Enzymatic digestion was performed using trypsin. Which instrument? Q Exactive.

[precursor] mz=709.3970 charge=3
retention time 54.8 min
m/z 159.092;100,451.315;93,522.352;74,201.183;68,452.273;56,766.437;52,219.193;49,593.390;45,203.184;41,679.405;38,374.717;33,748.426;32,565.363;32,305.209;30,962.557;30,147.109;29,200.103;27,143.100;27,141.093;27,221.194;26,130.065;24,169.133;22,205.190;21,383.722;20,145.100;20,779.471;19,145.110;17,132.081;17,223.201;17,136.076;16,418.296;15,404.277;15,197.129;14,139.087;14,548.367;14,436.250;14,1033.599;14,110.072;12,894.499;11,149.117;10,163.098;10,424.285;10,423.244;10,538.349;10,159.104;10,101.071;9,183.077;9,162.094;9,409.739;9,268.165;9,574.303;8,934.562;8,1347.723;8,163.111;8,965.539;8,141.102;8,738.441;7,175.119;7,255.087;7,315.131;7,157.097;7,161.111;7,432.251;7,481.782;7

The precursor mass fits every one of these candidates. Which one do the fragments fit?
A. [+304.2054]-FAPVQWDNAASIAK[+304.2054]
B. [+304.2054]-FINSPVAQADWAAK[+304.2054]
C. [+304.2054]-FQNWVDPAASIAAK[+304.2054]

[+304.2054]-FINSPVAQADWAAK[+304.2054], labeled B. Looking at matched b and y ions, we get 3 for A, 13 for B and 4 for C.

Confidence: confident
Interpreted peaks:
159.092 → immonium W
451.315 → y1
522.352 → y2
452.273 → b1
766.437 → b4
593.390 → y3
679.405 → b3
748.426 → b4-H2O
565.363 → b2
305.209 → tag ion
962.557 → b6
200.103 → AQ internal
169.133 → PV-CO internal
779.471 → y4
197.129 → PV internal
1033.599 → b7
894.499 → y5
424.285 → a1
101.071 → immonium Q
268.165 → PVA internal
574.303 → y8-NH3²⁺
934.562 → a6
1347.723 → b10
965.539 → y6
738.441 → a4
315.131 → QAD internal